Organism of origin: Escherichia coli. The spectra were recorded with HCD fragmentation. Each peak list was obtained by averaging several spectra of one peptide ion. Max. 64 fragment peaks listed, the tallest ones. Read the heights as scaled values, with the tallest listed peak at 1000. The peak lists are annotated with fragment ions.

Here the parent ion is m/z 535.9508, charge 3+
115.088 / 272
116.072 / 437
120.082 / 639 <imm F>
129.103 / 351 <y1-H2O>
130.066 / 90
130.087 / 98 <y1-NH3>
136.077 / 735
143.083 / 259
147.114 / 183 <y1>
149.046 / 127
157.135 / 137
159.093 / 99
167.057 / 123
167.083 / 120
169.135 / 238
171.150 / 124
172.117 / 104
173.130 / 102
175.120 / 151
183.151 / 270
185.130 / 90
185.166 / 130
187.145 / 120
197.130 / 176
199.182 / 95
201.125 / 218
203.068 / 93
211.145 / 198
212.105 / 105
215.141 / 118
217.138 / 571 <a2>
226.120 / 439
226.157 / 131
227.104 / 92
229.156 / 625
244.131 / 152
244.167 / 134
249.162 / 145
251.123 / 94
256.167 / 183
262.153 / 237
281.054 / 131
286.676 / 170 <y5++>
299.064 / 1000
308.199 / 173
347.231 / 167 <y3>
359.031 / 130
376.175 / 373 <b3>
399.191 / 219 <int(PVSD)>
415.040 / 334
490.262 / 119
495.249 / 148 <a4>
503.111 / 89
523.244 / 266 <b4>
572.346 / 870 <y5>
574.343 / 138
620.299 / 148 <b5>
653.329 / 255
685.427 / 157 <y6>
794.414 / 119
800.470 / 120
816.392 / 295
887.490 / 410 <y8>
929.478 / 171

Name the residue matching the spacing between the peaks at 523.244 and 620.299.
Delta = 97.055; match: proline (P) (residue mass 97.053).

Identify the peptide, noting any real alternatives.
MLMFPVSDLPQLSK, secure, 99%

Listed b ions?
b3, b4 and b5.

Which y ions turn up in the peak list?
y1, y3, y5, y6 and y8.